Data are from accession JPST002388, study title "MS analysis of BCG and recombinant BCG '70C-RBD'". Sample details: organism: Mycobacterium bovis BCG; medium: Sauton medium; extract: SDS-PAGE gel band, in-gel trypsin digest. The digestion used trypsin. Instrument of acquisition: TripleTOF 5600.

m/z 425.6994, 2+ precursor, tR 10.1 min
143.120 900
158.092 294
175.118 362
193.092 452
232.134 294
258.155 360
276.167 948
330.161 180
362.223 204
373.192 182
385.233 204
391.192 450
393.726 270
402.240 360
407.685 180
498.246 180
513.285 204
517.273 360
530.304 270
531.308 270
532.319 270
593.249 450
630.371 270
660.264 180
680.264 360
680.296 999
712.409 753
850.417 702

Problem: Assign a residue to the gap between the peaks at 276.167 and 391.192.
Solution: The interval measures 115.025 and matches aspartate (D), residue mass 115.027.

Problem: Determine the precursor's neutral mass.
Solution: 849.384 Da, where the mass equals 2 times (m/z − 1.00728).

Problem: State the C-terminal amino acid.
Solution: Arginine (R).

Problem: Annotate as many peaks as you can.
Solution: y1 at 175.118, y2 at 276.167, y3 at 391.192, y5 at 593.249, y1-NH3 at 158.092, y2-H2O at 258.155, a2 at 143.120

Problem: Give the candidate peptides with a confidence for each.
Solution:
#1 GLSSDDTR (confidence 0.99)